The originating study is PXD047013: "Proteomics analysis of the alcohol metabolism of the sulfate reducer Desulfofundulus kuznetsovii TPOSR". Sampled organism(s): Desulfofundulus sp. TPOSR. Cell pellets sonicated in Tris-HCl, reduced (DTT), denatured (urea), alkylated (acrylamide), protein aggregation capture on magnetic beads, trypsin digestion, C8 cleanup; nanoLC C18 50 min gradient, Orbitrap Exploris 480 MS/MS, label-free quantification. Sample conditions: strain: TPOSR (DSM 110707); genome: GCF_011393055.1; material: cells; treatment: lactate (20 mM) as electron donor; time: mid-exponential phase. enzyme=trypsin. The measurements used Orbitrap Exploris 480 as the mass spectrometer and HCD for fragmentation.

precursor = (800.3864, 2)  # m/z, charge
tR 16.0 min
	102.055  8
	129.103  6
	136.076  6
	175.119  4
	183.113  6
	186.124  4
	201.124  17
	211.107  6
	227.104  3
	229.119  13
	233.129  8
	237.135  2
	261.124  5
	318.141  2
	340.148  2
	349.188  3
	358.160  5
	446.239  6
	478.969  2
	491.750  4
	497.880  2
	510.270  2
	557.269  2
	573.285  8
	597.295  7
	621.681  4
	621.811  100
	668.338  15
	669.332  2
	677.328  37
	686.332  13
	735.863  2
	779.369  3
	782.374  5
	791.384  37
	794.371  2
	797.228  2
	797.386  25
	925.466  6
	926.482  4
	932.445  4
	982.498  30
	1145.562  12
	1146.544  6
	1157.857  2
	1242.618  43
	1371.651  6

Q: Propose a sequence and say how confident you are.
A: EVEPYGKEASAYTR, probability 99%

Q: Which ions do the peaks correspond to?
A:
a1 102.06
imm(Y) 136.08
y1 175.12
int. GK 186.12
a2 201.12
b2-H2O 211.11
int. EP 227.10
b2 229.12
int. PY-CO 233.13
int. PY 261.12
b3-H2O 340.15
int. YGK 349.19
b3 358.16
int. PYGK 446.24
y9++ 491.75
y4 510.27
y10++ 573.29
y5 597.30
y11++ 621.81
y6 668.34
y12-H2O++ 677.33
y12++ 686.33
y13++ 735.86
y7-H2O 779.37
precursor-H2O++ 791.38
y7 797.39
y8 925.47
b8 932.45
y9 982.50
y10 1145.56
y11 1242.62
y12 1371.65

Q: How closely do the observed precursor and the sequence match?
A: Calculation gives m/z 800.3861, hence an error of +0.4 ppm.

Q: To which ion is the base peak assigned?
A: What appears at m/z 621.811 is y11++, namely the last 11 residues (PYGKEASAYTR), charge 2+.

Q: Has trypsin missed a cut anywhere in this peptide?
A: 1 skipped, after K7.

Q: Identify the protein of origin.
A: Micrococcal nuclease (SAMN02745219_01789, A0A1M6GQK2, Desulfofundulus thermosubterraneus), residues 103 to 116.